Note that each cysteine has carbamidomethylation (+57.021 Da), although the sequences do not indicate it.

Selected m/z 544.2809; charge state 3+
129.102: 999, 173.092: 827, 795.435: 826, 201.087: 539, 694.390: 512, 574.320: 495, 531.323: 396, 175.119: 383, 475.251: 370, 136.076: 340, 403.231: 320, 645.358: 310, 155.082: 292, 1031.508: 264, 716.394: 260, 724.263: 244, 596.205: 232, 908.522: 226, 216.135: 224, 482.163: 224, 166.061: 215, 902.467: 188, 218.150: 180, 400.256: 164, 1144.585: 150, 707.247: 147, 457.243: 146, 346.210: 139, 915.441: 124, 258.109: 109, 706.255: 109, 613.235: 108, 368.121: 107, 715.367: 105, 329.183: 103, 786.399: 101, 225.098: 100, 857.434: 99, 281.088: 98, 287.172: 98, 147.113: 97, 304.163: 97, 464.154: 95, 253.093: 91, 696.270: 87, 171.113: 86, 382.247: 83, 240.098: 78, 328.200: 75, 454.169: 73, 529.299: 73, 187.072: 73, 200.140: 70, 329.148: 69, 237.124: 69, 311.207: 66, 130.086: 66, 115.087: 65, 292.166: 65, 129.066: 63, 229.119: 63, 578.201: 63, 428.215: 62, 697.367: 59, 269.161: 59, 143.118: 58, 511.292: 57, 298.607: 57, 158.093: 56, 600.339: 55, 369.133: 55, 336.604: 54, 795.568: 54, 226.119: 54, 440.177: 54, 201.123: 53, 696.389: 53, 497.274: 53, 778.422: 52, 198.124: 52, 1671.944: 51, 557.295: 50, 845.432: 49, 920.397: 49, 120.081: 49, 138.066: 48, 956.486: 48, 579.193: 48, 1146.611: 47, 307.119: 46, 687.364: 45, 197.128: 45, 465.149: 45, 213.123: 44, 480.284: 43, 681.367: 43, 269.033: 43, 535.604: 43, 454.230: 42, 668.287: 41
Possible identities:
- AEASKIEGEAAVEQAK (firm, 99%)
Mods: none
Chemical formula: C68H115N19O27
Calculated monoisotopic mass: 1629.8210 Da
Precursor error: -0.1 ppm
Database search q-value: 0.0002
Species: Elysia crispata
Residues whose order the peaks leave open: A1-E2, A3-K5
Peak labels:
y1-H2O+	129.102
y1-NH3+	130.086
y1+	147.113
a2+	173.092
y2-H2O+	200.140
b2+	201.087
y2-NH3+	201.123
y2+	218.150
internal-GEA-H2O	240.098
internal-GEA	258.109
internal-ASK-H2O	269.161
internal-ASK	287.172
y3-H2O+	328.200
internal-EQA	329.148
y3-NH3+	329.183
y3+	346.210
internal-ASKI	400.256
internal-AVEQ	428.215
y4-H2O+	457.243
y4+	475.251
y5-NH3+	557.295
y5+	574.320
b6+	600.339
y6+	645.358
y7+	716.394
b8+	786.399
y8+	845.432
y9+	902.467
b9+	915.441
y10+	1031.508
y11+	1144.585

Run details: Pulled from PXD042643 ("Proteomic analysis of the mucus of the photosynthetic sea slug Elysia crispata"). Derived from Elysia crispata. The study characterises the protein composition of mucus secreted by the photosynthetic sea slug Elysia crispata. Mucus was collected from laboratory-reared adults as three pooled samples (seven animals each) to assess sampling reproducibility and annotate mucus protein functions. The digesting enzyme was trypsin. Instrument: Q Exactive; fragmentation: HCD.